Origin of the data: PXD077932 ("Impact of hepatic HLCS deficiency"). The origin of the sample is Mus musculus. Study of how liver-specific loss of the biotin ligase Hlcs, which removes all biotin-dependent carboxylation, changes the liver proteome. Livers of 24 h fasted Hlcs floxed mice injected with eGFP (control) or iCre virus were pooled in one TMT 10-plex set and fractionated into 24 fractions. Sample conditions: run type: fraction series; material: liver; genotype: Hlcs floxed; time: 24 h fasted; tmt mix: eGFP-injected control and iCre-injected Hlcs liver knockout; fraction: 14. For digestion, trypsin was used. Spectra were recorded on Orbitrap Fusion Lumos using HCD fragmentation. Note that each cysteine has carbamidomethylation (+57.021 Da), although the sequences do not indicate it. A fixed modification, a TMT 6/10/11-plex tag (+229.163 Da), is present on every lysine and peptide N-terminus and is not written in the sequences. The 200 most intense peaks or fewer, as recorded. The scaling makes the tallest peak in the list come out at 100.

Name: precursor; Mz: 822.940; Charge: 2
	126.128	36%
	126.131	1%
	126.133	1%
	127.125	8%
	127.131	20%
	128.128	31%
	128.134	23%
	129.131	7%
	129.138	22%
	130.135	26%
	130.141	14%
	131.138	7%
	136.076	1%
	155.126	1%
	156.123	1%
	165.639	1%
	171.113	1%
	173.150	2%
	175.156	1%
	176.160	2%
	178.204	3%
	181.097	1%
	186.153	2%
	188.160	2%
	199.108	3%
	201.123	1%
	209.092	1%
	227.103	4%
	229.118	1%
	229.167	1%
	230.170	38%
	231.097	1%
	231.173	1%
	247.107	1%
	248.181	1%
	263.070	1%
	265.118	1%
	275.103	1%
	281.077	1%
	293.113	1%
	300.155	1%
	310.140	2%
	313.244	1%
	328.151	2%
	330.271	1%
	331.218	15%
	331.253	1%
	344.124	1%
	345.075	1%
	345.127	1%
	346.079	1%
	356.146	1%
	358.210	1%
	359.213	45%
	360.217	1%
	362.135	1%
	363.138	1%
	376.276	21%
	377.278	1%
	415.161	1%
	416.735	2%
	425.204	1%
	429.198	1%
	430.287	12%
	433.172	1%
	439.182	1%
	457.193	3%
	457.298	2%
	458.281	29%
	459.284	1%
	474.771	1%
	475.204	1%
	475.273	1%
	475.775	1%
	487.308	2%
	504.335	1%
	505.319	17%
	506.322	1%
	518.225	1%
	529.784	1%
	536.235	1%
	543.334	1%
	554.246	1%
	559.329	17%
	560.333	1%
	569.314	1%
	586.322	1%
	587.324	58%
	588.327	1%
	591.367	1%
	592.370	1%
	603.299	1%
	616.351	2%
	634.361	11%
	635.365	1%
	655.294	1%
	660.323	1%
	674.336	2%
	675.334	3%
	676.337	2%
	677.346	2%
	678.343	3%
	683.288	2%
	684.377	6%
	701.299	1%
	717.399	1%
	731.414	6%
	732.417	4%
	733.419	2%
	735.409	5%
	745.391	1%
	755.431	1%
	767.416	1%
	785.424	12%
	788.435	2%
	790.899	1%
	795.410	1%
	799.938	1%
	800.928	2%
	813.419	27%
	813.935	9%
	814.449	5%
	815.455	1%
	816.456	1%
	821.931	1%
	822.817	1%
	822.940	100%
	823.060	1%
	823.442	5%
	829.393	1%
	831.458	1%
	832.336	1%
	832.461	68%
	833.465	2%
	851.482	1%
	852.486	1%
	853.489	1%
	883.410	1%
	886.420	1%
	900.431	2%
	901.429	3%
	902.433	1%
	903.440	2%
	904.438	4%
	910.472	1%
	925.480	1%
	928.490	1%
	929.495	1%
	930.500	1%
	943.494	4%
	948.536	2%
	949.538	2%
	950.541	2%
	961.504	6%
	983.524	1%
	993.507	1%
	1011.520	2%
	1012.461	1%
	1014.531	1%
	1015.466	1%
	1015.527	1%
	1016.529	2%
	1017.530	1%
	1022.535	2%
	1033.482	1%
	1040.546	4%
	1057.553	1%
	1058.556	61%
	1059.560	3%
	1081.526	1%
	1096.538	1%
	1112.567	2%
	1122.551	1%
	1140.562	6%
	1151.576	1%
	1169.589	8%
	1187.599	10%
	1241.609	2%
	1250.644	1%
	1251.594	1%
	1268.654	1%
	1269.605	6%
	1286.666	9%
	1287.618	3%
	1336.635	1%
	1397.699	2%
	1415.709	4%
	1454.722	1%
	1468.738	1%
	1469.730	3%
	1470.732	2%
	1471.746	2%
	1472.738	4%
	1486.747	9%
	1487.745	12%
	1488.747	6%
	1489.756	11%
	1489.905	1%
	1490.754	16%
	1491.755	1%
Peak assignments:
m/z 126.128: reporter ion
m/z 126.131: reporter ion
m/z 126.133: reporter ion
m/z 127.125: reporter ion
m/z 127.131: reporter ion
m/z 128.128: reporter ion
m/z 128.134: reporter ion
m/z 129.131: reporter ion
m/z 129.138: reporter ion
m/z 130.135: reporter ion
m/z 130.141: reporter ion
m/z 131.138: reporter ion
m/z 171.113: PT-28 internal
m/z 181.097: PT-18 internal
m/z 199.108: PT internal
m/z 201.123: VE-28 internal
m/z 209.092: EP-18 internal
m/z 227.103: EP internal
m/z 229.118: VE internal
m/z 230.170: intact tag
m/z 231.097: TE internal
m/z 231.173: intact tag isotope
m/z 310.140: EPT-18 internal
m/z 328.151: EPT internal
m/z 331.218: a1
m/z 356.146: EPE internal
m/z 359.213: b1
m/z 360.217: b1 isotope
m/z 376.276: y1
m/z 377.278: y1 isotope
m/z 416.735: y5^2+
m/z 425.204: PEPT internal
m/z 430.287: a2
m/z 457.193: EPTE internal
m/z 458.281: b2
m/z 459.284: b2 isotope
m/z 487.308: y2-18
m/z 505.319: y2
m/z 506.322: y2 isotope
m/z 529.784: y7^2+
m/z 554.246: PEPTE internal
m/z 559.329: a3
m/z 560.333: a3 isotope
m/z 569.314: b3-18
m/z 587.324: b3
m/z 588.327: b3 isotope
m/z 616.351: y3-18
m/z 634.361: y3
m/z 635.365: y3 isotope
m/z 683.288: PEPTEE internal
m/z 684.377: b4
m/z 717.399: y4-18
m/z 735.409: y4
m/z 785.424: a5
m/z 795.410: b5-18
m/z 813.419: b5
m/z 813.935: p-18^2+
m/z 814.449: y5-18
m/z 815.455: y5-18 isotope
m/z 816.456: y5-18 2nd isotope
m/z 822.940: p^2+
m/z 823.442: p^2+ isotope
m/z 832.461: y5
m/z 833.465: y5 isotope
m/z 910.472: b6
m/z 943.494: y6-18
m/z 961.504: y6
m/z 983.524: a7
m/z 993.507: b7-18
m/z 1011.520: b7
m/z 1040.546: y7-18
m/z 1058.556: y7
m/z 1059.560: y7 isotope
m/z 1112.567: a8
m/z 1122.551: b8-18
m/z 1140.562: b8
m/z 1169.589: y8-18
m/z 1187.599: y8
m/z 1241.609: a9
m/z 1251.594: b9-18
m/z 1268.654: y9-18
m/z 1269.605: b9
m/z 1286.666: y9
Call: EVEPEPTEEK
Probability: 0.99
Close rivals: -
Mods: only the fixed ones
Theoretical neutral mass: 1643.8660 Da
Matched intensity: 81%
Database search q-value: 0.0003
Source protein: Eukaryotic translation initiation factor 2 subunit 2 (Eif2s2, Q99L45)
Organism: Mus musculus